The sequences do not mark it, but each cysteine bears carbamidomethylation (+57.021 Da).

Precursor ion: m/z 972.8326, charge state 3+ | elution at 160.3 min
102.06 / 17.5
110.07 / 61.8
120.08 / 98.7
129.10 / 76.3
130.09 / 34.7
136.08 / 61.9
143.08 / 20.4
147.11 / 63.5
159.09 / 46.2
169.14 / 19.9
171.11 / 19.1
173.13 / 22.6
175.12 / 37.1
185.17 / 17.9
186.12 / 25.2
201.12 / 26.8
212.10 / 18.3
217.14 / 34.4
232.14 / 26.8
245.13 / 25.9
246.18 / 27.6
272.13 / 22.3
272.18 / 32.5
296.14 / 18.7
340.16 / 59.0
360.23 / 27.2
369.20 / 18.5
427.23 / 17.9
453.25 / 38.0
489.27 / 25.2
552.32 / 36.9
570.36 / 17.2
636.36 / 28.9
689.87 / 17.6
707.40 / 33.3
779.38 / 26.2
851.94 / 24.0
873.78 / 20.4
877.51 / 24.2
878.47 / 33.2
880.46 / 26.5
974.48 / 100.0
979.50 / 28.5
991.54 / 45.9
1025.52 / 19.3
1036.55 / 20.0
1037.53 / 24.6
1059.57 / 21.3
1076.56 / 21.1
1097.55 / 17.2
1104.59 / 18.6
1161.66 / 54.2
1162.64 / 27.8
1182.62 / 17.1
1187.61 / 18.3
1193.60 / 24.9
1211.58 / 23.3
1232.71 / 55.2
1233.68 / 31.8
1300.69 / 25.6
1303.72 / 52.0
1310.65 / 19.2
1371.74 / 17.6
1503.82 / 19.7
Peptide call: WLDGAHVVFGEVLDGKDVVDYIENVK, secure, 99%
Theoretical neutral mass: 2915.4705 Da
Error: +1.9 ppm
Bonds covered: 14 of 25
Protein: Peptidyl-prolyl cis-trans isomerase (CYP5, A0A1D8PKL0)
Protein's organism: Candida albicans
Measured neutral mass: 2915.476 Da
Marked peaks: 147.11 (y1 +K), 246.18 (y2 +V), 360.23 (y3 +N), 489.27 (y4 +E), 880.46 (y7 +DYI), 979.50 (y8 +V), 1193.60 (y10 +DV), 689.87 (y12 2+ +GK), 1187.61 (y21 2+), 779.38 (b7), 1025.52 (b9 +VF), 1211.58 (b11 +GE), 1310.65 (b12 +V), 1076.56 (b20 2+), 129.10 (y1-H2O), 130.09 (y1-NH3), 272.18 (a2), 102.06 (imm E), 110.07 (imm H), 120.08 (imm F), 136.08 (imm Y), 159.09 (imm W)

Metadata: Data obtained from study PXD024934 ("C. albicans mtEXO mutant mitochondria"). The sample is from Candida albicans. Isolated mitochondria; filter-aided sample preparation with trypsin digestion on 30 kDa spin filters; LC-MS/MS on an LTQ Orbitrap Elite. Sample conditions: material: isolated mitochondria; extract: FASP trypsin digest. Enzyme used for proteolysis: trypsin. Measured on LTQ Orbitrap Elite (HCD).